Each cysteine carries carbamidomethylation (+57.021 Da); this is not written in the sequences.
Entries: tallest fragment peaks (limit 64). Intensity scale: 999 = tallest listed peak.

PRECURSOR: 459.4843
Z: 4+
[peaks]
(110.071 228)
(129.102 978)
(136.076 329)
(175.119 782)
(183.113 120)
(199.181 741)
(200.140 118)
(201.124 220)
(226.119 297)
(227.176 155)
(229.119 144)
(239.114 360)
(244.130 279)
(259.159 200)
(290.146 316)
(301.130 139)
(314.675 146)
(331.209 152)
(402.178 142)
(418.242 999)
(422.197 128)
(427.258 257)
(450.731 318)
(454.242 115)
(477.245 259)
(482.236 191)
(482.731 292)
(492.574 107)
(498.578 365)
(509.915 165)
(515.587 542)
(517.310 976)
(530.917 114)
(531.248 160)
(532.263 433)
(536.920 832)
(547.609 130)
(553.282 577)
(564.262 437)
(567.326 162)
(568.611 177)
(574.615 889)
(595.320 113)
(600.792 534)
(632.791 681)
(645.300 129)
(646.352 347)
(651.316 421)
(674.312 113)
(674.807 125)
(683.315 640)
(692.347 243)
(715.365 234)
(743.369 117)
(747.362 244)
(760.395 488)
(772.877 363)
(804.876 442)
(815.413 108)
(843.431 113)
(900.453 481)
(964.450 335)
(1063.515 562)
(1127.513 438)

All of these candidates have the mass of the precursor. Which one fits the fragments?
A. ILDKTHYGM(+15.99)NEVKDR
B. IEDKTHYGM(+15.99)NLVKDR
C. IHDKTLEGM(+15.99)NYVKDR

Best fit: A

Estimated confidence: almost certain
What each peak is:
110.07: Imm-H
136.08: Imm-Y
175.12: y1
199.18: a2
201.12: int. LD-CO
227.18: b2
229.12: int. LD
239.11: int. TH
244.13: int. DK
259.16: y4++
290.15: y2
301.13: int. HY
314.68: y5-H2O++
402.18: int. THY
418.24: y3
422.20: y10+++
450.73: y8-CH4SO++
482.24: int. DKTH
482.73: y8++
498.58: y12+++
517.31: y4
532.26: y9-CH4SO++
536.92: y13+++
564.26: y9++
574.62: y14+++
600.79: y10-CH4SO++
632.79: y10++
646.35: y5
651.32: y11-CH4SO++
674.31: y11-H2O++
674.81: y11-NH3++
683.32: y11++
715.37: y12-CH4SO++
743.37: y6-NH3
747.36: y12++
760.40: y6
772.88: y13-CH4SO++
804.88: y13++
843.43: y7-CH4SO
900.45: y8-CH4SO
964.45: y8
1063.52: y9-CH4SO
1127.51: y9